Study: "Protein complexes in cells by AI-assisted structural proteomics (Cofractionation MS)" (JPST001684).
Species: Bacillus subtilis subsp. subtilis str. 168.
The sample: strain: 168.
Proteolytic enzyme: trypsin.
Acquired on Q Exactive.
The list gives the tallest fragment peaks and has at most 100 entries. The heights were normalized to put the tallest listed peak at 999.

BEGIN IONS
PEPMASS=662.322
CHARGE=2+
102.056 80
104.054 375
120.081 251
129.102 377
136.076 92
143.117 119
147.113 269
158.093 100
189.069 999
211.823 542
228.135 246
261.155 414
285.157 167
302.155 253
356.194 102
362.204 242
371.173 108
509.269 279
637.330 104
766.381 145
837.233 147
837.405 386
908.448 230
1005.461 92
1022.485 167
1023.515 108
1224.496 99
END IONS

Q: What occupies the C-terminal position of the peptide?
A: Lysine, K.

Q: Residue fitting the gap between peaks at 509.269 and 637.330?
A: The step is 128.061; glutamine (Q) has residue mass 128.059 and matches it.

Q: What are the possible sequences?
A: MGLNAAEQFTNK
Confidence: 0.99

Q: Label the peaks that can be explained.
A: 147.113 (y1); 261.155 (y2); 362.204 (y3); 509.269 (y4); 637.330 (y5); 766.381 (y6); 837.405 (y7); 908.448 (y8); 1022.485 (y9); 189.069 (b2); 302.155 (b3); 129.102 (y1-H2O); 1005.461 (y9-NH3); 228.135 (internal-LN); 285.157 (internal-GLN); 356.194 (internal-GLNA); 102.056 (E immonium); 104.054 (M immonium); 120.081 (F immonium)

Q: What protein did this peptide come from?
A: HPr kinase/phosphorylase (hprK, O34483), residues 287 to 298.